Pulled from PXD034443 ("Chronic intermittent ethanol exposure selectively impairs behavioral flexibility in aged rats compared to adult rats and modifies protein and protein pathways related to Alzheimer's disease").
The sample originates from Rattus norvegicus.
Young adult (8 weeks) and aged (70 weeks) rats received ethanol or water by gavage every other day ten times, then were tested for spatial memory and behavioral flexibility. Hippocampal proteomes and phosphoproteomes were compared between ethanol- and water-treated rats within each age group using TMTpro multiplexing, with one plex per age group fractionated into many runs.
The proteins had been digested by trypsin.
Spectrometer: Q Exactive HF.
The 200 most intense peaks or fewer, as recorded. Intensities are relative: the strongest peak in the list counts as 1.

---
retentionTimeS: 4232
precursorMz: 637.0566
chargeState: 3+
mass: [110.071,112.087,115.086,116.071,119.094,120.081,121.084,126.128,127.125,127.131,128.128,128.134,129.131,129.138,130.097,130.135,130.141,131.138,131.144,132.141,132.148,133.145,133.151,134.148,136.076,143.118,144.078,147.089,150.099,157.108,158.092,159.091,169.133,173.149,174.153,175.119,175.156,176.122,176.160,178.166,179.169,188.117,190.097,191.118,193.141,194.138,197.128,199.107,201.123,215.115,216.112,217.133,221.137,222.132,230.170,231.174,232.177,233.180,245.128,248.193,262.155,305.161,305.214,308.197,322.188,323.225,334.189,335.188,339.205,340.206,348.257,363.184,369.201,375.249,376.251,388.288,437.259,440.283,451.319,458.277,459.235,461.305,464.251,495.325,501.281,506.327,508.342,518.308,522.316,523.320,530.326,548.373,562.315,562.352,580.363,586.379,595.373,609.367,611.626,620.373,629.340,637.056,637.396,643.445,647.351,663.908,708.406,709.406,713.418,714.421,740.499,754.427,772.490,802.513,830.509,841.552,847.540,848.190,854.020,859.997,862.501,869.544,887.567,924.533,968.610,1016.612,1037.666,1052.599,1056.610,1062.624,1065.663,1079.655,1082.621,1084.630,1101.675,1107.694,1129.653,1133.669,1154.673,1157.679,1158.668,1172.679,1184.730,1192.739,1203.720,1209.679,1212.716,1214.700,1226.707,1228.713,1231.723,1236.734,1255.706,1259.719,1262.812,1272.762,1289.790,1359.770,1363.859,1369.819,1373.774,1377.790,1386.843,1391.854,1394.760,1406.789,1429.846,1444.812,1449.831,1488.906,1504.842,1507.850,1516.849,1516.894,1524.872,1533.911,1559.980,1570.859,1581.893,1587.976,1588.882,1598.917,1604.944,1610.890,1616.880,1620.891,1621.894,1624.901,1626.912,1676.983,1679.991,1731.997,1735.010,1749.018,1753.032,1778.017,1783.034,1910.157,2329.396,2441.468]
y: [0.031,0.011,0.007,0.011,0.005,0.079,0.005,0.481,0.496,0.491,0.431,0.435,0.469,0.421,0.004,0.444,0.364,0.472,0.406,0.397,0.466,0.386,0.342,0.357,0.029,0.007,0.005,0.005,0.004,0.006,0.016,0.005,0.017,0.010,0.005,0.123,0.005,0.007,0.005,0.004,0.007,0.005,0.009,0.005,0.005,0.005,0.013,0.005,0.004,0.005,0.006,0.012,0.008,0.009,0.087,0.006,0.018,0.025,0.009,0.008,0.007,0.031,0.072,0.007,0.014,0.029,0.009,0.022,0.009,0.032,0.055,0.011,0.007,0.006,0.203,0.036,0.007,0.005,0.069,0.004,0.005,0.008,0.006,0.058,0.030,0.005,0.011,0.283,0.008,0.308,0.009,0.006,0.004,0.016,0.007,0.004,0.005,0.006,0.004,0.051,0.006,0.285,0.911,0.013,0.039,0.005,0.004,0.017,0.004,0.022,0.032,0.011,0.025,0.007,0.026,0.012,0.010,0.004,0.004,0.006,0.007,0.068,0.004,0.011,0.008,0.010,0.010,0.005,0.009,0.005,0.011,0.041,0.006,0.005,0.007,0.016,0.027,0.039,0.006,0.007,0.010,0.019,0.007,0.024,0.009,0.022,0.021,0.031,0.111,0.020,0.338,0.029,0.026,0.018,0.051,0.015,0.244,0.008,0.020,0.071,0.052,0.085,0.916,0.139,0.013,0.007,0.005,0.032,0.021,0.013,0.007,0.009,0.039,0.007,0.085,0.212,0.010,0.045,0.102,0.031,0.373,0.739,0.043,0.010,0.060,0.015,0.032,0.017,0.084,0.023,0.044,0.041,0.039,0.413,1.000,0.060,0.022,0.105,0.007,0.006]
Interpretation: (+304.21)-AFPPLK(+304.21)EPVFR - 0.99
Mods: a TMTpro tag on the N-terminus and a TMTpro tag on K6; Chemical formula: C80[13C]14H147N17[15N]4O20; Calculated monoisotopic mass: 1908.1482 Da; Precursor error: -0.1 ppm; Share of listed intensity explained: 63%; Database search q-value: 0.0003; Protein: Small ribosomal subunit protein mS23 (Mrps23, D3ZIN7); Position in protein: 37-47; Protein's organism: Rattus norvegicus; Measured neutral mass: 1908.148 Da
Fragment matches: 175.119 [y1+] | 322.188 [y2+] | 518.308 [y4+] | 647.351 [y5+] | 1079.655 [y6+] | 1192.739 [y7+] | 1289.790 [y8+] | 1386.843 [y9+] | 1533.911 [y10+] | 376.251 [b1+] | 523.320 [b2+] | 620.373 [b3+] | 830.509 [b5+] | 1262.812 [b6+] | 1391.854 [b7+] | 1488.906 [b8+] | 1587.976 [b9+] | 157.108 [y1-H2O+] | 158.092 [y1-NH3+] | 305.161 [y2-NH3+] | 501.281 [y4-NH3+] | 629.340 [y5-H2O+] | 1062.624 [y6-NH3+] | 1272.762 [y8-NH3+] | 1369.819 [y9-NH3+] | 1516.894 [y10-NH3+] | 348.257 [a1+] | 495.325 [a2+] | 802.513 [a5+] | 1363.859 [a7+] | 1559.980 [a9+] | 637.056 [precursor+++] | 308.197 [PPL internal] | 643.445 [PLK(+304.21) internal] | 740.499 [PPLK(+304.21) internal] | 772.490 [PLK(+304.21)E internal] | 869.544 [PPLK(+304.21)E internal] | 968.610 [PLK(+304.21)EPV internal] | 112.087 [immonium R-NH3] | 120.081 [immonium F] | 305.214 [cleaved tag] | 126.128 [reporter] | 127.125 [reporter] | 127.131 [reporter] | 128.128 [reporter] | 128.134 [reporter] | 129.131 [reporter] | 129.138 [reporter] | 130.135 [reporter] | 130.141 [reporter] | 131.138 [reporter] | 131.144 [reporter] | 132.141 [reporter] | 132.148 [reporter] | 133.145 [reporter] | 133.151 [reporter] | 134.148 [reporter] | 121.084 [immonium F isotope] | 176.122 [y1+ isotope]